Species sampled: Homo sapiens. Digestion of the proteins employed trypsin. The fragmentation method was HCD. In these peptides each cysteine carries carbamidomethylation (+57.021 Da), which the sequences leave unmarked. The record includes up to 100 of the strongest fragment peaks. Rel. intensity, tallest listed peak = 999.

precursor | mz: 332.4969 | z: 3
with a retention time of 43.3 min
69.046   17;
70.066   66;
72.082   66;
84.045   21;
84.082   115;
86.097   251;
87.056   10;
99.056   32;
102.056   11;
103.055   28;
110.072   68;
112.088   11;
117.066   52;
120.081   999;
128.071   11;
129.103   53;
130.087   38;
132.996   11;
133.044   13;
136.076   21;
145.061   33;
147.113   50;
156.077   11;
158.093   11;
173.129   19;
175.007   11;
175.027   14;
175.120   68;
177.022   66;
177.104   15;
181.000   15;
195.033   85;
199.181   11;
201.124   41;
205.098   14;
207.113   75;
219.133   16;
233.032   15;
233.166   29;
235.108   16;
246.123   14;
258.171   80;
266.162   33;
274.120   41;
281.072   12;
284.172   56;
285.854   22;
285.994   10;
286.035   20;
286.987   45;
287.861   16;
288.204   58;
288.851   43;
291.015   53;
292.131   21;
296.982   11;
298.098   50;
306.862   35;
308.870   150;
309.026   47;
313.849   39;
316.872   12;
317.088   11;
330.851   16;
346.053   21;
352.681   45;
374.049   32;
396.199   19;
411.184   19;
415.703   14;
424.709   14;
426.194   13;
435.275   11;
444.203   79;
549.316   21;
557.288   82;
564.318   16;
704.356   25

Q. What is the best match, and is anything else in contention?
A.
1) FGSFLCHK (prob. 99%)

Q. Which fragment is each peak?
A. F immonium 120.081; L/I immonium 86.097; K-NH3 immonium 84.082; y4 557.288; y3 444.203; SF-CO internal 207.113; H immonium 110.072; y2 284.172; y1-H2O 129.103; GS-CO internal 117.066; y1 147.113; CH internal 298.098; y5++ 352.681; b3-H2O 274.120; y1-NH3 130.087; GS internal 145.061; y2-H2O 266.162; y5 704.356; b3 292.131; y6++ 396.199; LCH internal 411.184; SF internal 235.108; a2 177.104; b2 205.098; y7++ 424.709; y7-H2O++ 415.703; C(cam) immonium 133.044; y3-H2O 426.194

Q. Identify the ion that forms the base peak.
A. The ion F immonium gives the peak at m/z 120.081; it corresponds to the immonium ion of phenylalanine.

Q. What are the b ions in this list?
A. b2 and b3.

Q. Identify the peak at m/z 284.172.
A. What appears at m/z 284.172 is y2, namely the last 2 residues (HK), charge 1+.